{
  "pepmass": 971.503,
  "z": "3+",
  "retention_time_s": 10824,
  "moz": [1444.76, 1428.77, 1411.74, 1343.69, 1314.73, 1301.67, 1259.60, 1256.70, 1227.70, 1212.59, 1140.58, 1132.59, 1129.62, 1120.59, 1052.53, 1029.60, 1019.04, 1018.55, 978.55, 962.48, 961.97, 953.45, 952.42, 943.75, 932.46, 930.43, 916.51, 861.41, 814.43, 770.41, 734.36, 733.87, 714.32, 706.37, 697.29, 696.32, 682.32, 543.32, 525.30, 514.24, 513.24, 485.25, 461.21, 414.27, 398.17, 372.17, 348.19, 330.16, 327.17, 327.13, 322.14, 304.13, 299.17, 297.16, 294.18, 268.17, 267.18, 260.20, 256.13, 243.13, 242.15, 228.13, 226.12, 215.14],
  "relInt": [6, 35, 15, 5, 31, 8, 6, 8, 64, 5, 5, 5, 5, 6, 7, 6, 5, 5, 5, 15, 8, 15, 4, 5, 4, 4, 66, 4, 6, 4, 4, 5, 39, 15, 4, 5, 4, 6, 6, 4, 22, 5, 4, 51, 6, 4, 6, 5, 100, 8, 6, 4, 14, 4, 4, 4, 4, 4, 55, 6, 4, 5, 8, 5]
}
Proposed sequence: TVVDVNESRINAWNSPTLPIYEPGLK
Chance of being right: 0.90
Other contenders: nothing close
Mods: none; Formula: C131H206N34O41; Matched intensity: 41%; Bond coverage: 9 of 25; Source protein: UDP-glucose 6-dehydrogenase (UGDH, O60701); Location: 33-58; Protein's organism: Homo sapiens
Matched peaks: y2 (260.20) | internal PGL (268.17) | internal INA (299.17) | y4 (414.27) | y5-H2O (525.30) | y5 (543.32) | y6 (706.37) | b13-H2O^2 (733.87) | b13-NH3^2 (734.36) | y8 (916.51) | y9 (1029.60) | y11 (1227.70) | y12 (1314.73) | y13-NH3 (1411.74) | y13 (1428.77)

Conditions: organism=Homo sapiens. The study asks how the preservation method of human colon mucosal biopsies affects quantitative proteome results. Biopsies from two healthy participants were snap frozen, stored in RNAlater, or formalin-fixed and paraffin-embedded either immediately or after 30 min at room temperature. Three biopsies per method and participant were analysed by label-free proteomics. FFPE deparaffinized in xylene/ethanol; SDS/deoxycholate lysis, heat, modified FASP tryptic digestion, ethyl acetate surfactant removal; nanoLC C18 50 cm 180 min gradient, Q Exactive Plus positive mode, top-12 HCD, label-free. Dissociation method: HCD.